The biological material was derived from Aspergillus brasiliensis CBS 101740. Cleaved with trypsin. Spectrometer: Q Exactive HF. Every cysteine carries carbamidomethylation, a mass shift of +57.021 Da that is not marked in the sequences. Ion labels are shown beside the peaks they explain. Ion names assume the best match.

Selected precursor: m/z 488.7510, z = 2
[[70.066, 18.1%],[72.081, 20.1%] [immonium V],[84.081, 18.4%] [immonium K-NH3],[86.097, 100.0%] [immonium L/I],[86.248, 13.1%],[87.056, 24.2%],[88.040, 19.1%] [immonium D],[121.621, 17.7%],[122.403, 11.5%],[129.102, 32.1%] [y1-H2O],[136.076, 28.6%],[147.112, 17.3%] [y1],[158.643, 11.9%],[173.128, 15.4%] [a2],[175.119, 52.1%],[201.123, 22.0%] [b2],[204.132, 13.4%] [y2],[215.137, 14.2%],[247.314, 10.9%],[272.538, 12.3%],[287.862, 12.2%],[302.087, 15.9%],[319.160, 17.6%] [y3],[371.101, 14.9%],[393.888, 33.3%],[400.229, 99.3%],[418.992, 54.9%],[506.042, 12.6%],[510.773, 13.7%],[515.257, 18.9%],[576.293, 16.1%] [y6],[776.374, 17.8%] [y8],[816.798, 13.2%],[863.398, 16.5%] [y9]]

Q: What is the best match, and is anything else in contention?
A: LSAETGVDGK
Probability: 99%

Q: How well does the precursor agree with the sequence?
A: The calculated m/z comes out at 488.7509, for an error of +0.2 ppm.

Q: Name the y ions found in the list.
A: y1, y2, y3, y6, y8 and y9.

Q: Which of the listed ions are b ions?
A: b2.